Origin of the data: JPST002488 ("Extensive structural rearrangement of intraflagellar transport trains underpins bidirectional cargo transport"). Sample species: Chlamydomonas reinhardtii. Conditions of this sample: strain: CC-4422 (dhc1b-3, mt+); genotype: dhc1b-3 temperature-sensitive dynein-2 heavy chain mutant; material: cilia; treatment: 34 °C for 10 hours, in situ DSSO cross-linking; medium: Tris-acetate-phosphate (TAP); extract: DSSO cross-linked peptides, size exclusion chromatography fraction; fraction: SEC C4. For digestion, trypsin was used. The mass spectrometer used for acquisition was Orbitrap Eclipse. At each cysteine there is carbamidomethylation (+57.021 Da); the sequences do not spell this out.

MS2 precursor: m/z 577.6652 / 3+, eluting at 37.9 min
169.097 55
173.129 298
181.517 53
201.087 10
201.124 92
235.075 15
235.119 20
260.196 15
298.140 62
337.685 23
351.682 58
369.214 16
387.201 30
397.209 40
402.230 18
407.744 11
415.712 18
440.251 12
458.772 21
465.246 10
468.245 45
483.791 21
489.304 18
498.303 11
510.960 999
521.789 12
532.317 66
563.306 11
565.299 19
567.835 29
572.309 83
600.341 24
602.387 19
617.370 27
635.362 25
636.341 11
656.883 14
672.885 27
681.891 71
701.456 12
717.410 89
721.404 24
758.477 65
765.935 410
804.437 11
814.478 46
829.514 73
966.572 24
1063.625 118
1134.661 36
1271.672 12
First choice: TVPAEVAPHAGVLTQLK
Est. probability: 0.99
Mods: none; Monoisotopic mass: 1729.9727 Da; Error: +0.6 ppm; Intensity explained: 83%; Cleavages seen: 13 of 16; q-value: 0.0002; From protein: Uncharacterized protein (CHLRE_03g205697v5, A0A2K3DZT4); Organism: Chlamydomonas reinhardtii; Observed mass: 1729.974 Da; Order not shown by the fragments: T1-V2, T14-Q15, L16-K17
What each peak is:
y15^3	510.960
y15^2	765.935
a2	173.129
y10	1063.625
b2	201.124
y14^2	717.410
y8	829.514
y13^2	681.891
y10^2	532.317
y7	758.477
internal PAE	298.140
internal PA	169.097
internal PAEVA	468.245
internal VPAE	397.209
y11	1134.661
y11^2	567.835
y13-H2O^2	672.885
y12^2	617.370
y9	966.572
y9^2	483.791
internal PH	235.119
y5	602.387
b12^2	565.299
y4	489.304
b4	369.214
y2	260.196
y6	701.456
internal AE	201.087